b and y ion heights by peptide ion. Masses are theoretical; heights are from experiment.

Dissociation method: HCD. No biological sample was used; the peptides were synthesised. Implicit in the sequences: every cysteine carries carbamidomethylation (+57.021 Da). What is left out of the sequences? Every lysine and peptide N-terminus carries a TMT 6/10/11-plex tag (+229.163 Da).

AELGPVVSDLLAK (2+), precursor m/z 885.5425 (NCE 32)
mz[301.207]=43 <b1>; mz[376.276]=71 <y1>; mz[430.250]=100 <b2>; mz[447.313]=54 <y2>; mz[543.334]=92 <b3>
mz[560.397]=28 <y3>; mz[600.355]=83 <b4>; mz[673.481]=86 <y4>; mz[697.408]=3 <b5>; mz[788.508]=11 <y5>
mz[796.477]=38 <b6>; mz[875.540]=56 <y6>; mz[895.545]=40 <b7>; mz[974.608]=23 <y7>; mz[982.577]=10 <b8>
mz[1097.604]=51 <b9>; mz[1170.729]=40 <y9>; mz[1210.688]=14 <b10>; mz[1227.751]=44 <y10>; mz[1323.772]=13 <b11>
mz[1340.835]=19 <y11>; mz[1394.809]=11 <b12>; mz[1469.878]=7 <y12>

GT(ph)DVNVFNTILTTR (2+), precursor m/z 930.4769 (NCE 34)
mz[175.119]=49 <y1>; mz[287.192]=31 <b1>; mz[377.214]=25 <y3>; mz[468.206]=50 <b2>; mz[490.298]=35 <y4>
mz[583.233]=73 <b3>; mz[603.382]=15 <y5>; mz[682.301]=21 <b4>; mz[796.344]=18 <b5>; mz[818.473]=20 <y7>
mz[895.412]=27 <b6>; mz[965.541]=51 <y8>; mz[1042.481]=16 <b7>; mz[1064.610]=20 <y9>; mz[1178.653]=69 <y10>
mz[1277.721]=100 <y11>; mz[1392.748]=92 <y12>

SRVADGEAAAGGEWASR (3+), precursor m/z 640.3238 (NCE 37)
mz[175.119]=23 <y1>; mz[237.155]=7 <b2^2>; mz[262.151]=6 <y2>; mz[322.208]=4 <b4^2>; mz[333.188]=8 <y3>
mz[379.722]=100 <b5^2>; mz[408.232]=6 <b6^2>; mz[472.754]=45 <b7^2>; mz[508.272]=41 <b8^2>; mz[519.267]=28 <y4>
mz[543.791]=44 <b9^2>; mz[579.309]=21 <b10^2>; mz[607.820]=15 <b11^2>; mz[636.331]=18 <b12^2>; mz[648.310]=4 <y5>
mz[700.852]=44 <b13^2>; mz[705.331]=12 <y6>; mz[758.436]=6 <b5>; mz[762.353]=46 <y7>; mz[793.892]=8 <b14^2>
mz[829.410]=4 <b15^2>; mz[833.390]=36 <y8>; mz[872.926]=5 <b16^2>; mz[904.427]=20 <y9>; mz[944.500]=11 <b7>
mz[975.464]=12 <y10>; mz[1015.537]=5 <b8>; mz[1086.574]=3 <b9>; mz[1161.528]=24 <y12>; mz[1400.697]=3 <b13>